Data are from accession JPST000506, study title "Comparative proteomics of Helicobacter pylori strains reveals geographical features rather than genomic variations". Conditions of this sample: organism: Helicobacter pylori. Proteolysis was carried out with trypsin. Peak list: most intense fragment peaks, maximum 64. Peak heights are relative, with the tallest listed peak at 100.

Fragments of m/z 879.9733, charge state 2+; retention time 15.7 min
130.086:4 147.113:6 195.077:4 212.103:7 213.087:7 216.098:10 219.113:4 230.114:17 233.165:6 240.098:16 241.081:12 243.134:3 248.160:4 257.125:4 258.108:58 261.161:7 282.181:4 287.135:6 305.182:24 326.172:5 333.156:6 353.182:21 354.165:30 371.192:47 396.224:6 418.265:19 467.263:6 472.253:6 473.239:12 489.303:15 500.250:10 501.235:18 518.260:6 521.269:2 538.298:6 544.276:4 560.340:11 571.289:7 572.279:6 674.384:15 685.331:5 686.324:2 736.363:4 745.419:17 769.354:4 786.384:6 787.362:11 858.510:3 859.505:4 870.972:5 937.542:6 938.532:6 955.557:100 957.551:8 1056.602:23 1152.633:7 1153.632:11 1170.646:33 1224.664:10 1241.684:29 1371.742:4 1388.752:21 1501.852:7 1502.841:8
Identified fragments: 130.086 -> y1-NH3+, 147.113 -> y1+, 216.098 -> int(NT), 219.113 -> int(FA), 230.114 -> a2+, 233.165 -> int(LF-CO), 240.098 -> b2-H2O+, 241.081 -> b2-NH3+, 243.134 -> int(EL), 248.160 -> y2+, 257.125 -> int(ANA), 258.108 -> b2+, 261.161 -> int(LF), 282.181 -> int(PLA), 287.135 -> int(ANT), 305.182 -> y3+, 333.156 -> int(FAN), 353.182 -> b3-H2O+, 354.165 -> b3-NH3+, 371.192 -> b3+, 396.224 -> int(PLAN), 418.265 -> y4+, 467.263 -> int(PLANA), 489.303 -> y5+, 500.250 -> b4-H2O+, 501.235 -> b4-NH3+, 518.260 -> b4+, 538.298 -> int(PLANAA), 560.340 -> y6+, 571.289 -> b5-H2O+, 674.384 -> y7+, 685.331 -> b6-H2O+, 745.419 -> y8+, 786.384 -> b7-H2O+, 787.362 -> b7-NH3+, 858.510 -> y9+, 870.972 -> parent-H2O++, 937.542 -> y10-H2O+, 938.532 -> y10-NH3+, 955.557 -> y10+, 1056.602 -> y11+, 1152.633 -> y12-H2O+, 1170.646 -> y12+, 1224.664 -> y13-NH3+, 1241.684 -> y13+, 1388.752 -> y14+
Rank 1: QELFANTPLANAALGTK
Match confidence: confident, 99%
Modified residues: none | Calculated monoisotopic mass: 1757.9312 Da | Precursor mass error: +0.5 ppm | From protein: Non-peptidase homolog YmxG (ymxG, O25371) | Location: 164-180 | Order not fixed by the main ion series: Q1-E2